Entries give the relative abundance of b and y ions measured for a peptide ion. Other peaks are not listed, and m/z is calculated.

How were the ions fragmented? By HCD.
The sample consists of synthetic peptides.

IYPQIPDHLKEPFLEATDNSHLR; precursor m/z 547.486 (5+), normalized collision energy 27
175.119:222 [y1] 277.155:1000 [b2] 288.203:111 [y2] 313.672:222 [y5(2+)] 371.186:222 [y6(2+)]
421.709:444 [y7(2+)] 425.262:111 [y3] 457.228:667 [y8(2+)] 467.237:222 [y12(3+)] 502.266:222 [b4]
512.294:222 [y4] 521.749:667 [y9(2+)] 539.290:556 [b9(2+)] 578.291:333 [y10(2+)] 626.337:444 [y5]
636.331:444 [y16(3+)] 700.352:444 [y12(2+)] 707.024:778 [y18(3+)] 741.364:556 [y6] 744.718:444 [y19(3+)]
764.873:222 [y13(2+)] 787.405:222 [y20(3+)] 828.921:222 [y14(2+)] 842.411:667 [y7] 913.449:556 [y8]
1042.491:222 [y9]

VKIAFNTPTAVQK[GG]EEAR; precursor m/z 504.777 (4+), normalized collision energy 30
175.119:70 [y1] 228.171:130 [b2] 246.156:180 [y2] 337.205:40 [b6(2+)] 341.255:30 [b3]
373.693:50 [y5(2+)] 375.199:190 [y3] 387.729:30 [b7(2+)] 412.292:40 [b4] 414.886:180 [y10(3+)]
437.723:60 [y6(2+)] 487.257:140 [y7(2+)] 504.241:370 [y4] 522.775:100 [y8(2+)] 559.360:70 [b5]
573.299:140 [y9(2+)] 590.984:20 [b15(3+)] 621.826:1000 [y10(2+)] 672.349:50 [y11(2+)] 673.403:130 [b6]
746.379:280 [y5] 774.451:60 [b7] 874.438:310 [y6] 973.506:140 [y7] 1044.543:180 [y8]
1145.591:80 [y9]

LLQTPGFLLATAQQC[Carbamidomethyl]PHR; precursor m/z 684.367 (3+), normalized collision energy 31
175.119:240 [y1] 227.175:420 [b2] 285.134:30 [y4(2+)] 312.178:40 [y2] 349.164:20 [y5(2+)]
355.234:270 [b3] 409.231:480 [y3] 413.193:30 [y6(2+)] 448.711:50 [y7(2+)] 456.282:130 [b4]
499.235:90 [y8(2+)] 534.754:70 [y9(2+)] 569.261:300 [y4] 591.296:130 [y10(2+)] 647.838:70 [y11(2+)]
697.320:310 [y5] 721.372:60 [y12(2+)] 749.883:60 [y13(2+)] 757.424:80 [b7] 798.409:1000 [y14(2+)]
825.378:420 [y6] 848.933:310 [y15(2+)] 870.508:50 [b8] 896.416:480 [y7] 912.962:30 [y16(2+)]
997.463:670 [y8] 1068.500:730 [y9] 1181.584:460 [y10] 1294.668:170 [y11] 1441.737:10 [y12]
1498.758:30 [y13] 1595.811:60 [y14]

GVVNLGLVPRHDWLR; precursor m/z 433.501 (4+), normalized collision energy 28
157.097:150 [b2] 175.119:40 [y1] 256.166:20 [b3] 416.904:20 [y10(3+)] 454.598:30 [y11(3+)]
474.282:110 [y3] 481.933:10 [b13(3+)] 490.265:430 [y7(2+)] 539.799:230 [y8(2+)] 596.341:210 [y9(2+)]
624.852:1000 [y10(2+)] 681.394:540 [y11(2+)] 726.368:10 [y5] 738.415:320 [y12(2+)]

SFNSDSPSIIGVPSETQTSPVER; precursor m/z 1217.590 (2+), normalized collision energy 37
175.119:120 [y1] 235.108:60 [b2] 349.151:50 [b3] 500.283:120 [y4] 551.210:40 [b5]
587.315:90 [y5] 688.362:40 [y6] 917.469:100 [y8] 1133.543:40 [y10] 1230.596:1000 [y11]
1329.664:60 [y12] 1386.686:380 [y13] 1499.770:200 [y14] 1796.939:70 [y17] 1998.998:40 [y19]